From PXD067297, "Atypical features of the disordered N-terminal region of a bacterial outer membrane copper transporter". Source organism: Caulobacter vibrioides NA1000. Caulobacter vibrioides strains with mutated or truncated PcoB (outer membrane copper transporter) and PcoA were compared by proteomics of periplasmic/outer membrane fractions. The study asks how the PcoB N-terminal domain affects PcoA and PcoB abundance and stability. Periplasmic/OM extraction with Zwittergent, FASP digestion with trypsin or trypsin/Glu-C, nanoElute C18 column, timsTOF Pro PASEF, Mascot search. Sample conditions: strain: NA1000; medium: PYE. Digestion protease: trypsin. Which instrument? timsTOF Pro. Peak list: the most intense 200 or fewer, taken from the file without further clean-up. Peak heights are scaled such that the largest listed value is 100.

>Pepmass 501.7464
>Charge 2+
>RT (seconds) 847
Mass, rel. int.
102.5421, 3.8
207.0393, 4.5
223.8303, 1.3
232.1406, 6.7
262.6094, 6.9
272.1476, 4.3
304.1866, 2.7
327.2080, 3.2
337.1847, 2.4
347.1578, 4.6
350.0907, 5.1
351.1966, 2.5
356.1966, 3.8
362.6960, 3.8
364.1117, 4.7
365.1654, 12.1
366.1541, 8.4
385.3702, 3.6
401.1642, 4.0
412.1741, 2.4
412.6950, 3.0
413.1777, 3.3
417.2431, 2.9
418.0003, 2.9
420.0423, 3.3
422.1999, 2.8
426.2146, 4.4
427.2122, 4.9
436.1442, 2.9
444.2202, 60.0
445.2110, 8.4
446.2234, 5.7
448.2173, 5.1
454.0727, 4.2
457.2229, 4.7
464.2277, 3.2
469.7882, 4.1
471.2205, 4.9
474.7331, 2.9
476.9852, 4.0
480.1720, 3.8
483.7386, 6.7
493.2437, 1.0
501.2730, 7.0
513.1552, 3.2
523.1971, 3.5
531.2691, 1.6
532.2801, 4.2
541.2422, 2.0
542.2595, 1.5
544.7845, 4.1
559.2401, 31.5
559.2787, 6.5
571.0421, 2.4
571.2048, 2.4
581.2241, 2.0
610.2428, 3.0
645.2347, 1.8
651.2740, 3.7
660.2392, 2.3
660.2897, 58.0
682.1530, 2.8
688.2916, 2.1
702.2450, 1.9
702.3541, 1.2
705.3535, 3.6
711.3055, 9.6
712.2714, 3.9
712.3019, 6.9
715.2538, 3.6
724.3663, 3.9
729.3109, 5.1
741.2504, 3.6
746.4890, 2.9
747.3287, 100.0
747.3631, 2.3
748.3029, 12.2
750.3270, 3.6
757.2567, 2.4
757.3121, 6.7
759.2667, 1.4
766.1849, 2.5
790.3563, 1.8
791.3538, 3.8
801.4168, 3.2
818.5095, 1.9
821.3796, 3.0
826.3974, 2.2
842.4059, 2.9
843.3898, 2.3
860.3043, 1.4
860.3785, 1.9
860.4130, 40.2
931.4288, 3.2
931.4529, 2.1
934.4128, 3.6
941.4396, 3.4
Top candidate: AALSTDPDGR
Match probability: 0.99
Other contenders: none
Molecular formula: C40H67N13O17
Calculated mass: 1001.4778 Da
Backbone bonds with an ion: 7 of 9
Source protein: Molybdopterin molybdenumtransferase (CCNA_03315, A0A0H3CCZ0)
Annotation: 232.14 -> y2, 365.17 -> y7-H2O 2+, 401.16 -> STDP internal, 422.20 -> y8-NH3 2+, 426.21 -> y4-H2O, 444.22 -> y4, 457.22 -> y9-H2O 2+, 541.24 -> y5-H2O, 559.24 -> y5, 559.28 -> b6, 660.29 -> y6, 729.31 -> y7-H2O, 747.33 -> y7, 842.41 -> y8-H2O, 843.39 -> y8-NH3, 860.41 -> y8, 931.45 -> y9